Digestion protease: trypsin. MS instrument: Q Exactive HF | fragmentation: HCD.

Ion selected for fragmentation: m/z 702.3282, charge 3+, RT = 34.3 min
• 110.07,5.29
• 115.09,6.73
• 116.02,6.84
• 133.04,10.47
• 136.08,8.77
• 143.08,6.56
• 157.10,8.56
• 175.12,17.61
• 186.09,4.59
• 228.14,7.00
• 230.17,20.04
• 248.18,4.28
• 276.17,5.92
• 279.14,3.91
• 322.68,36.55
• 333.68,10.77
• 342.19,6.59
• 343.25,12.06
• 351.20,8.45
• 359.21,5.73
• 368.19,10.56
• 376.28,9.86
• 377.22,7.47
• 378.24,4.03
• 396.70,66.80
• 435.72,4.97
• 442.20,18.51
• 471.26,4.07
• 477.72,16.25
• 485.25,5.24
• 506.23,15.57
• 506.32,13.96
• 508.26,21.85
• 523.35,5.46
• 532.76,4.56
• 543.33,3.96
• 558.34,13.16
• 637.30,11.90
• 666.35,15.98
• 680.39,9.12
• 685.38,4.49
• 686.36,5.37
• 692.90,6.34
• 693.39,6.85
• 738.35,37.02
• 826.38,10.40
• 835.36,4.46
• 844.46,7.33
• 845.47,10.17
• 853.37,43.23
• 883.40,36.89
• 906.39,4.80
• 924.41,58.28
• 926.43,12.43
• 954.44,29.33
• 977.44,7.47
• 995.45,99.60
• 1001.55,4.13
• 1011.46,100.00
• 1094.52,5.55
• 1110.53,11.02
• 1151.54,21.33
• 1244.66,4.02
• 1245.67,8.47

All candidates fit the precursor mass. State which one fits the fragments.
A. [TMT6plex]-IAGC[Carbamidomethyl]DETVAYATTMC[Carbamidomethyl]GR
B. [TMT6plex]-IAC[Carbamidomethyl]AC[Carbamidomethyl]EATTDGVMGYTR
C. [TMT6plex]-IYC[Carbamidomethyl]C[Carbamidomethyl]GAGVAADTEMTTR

Answer: C
The number of matched b and y ions is 2 for A, 3 for B and 19 for C.

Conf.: firm, 99%
Annotation:
1011.46	b7
995.45	y9
924.41	y8
853.37	y7
738.35	y6
883.40	b5
954.44	b6
508.26	y4
1151.54	y11
230.17	cleaved tag
175.12	y1
666.35	b3
506.32	b2
343.25	b1
637.30	y5
1110.53	b8
133.04	imm C(cam)
826.38	b4
136.08	imm Y
157.10	GV internal
377.22	y3
977.44	y9-H2O
228.14	AGV internal
115.09	AA-CO internal
143.08	AA internal
276.17	y2
1094.52	y10
906.39	y8-H2O
186.09	GAG internal
835.36	y7-H2O